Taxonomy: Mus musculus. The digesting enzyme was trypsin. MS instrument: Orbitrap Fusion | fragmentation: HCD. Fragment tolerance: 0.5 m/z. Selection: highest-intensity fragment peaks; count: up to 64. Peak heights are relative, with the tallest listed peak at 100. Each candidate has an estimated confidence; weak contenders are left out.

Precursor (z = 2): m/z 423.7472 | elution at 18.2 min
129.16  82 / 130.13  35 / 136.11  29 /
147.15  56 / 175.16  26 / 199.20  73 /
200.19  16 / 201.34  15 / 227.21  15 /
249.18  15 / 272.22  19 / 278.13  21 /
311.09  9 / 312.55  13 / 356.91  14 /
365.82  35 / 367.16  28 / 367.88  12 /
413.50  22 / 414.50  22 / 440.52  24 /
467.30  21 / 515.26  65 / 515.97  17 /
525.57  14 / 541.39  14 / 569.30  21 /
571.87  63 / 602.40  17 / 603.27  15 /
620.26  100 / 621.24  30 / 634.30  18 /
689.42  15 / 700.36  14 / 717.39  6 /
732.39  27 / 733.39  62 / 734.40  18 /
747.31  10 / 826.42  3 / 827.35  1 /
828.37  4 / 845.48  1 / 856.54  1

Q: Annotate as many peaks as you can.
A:
y(1) 147.15
y(2) 278.13
y(5) 620.26
y(6) 733.39
y(6)^2 367.16
b(2) 227.21
b(5) 569.30
b(6) 700.36
y(1)-H2O 129.16
a(2) 199.20
y(5) M+1 621.24
y(6) M+1 734.40

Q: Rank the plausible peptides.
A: {"LIGREMK": "strong"}

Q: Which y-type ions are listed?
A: y1, y2, y5 and y6.

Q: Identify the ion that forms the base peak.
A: m/z 620.26: y(5), the last 5 residues (GREMK), charge 1+.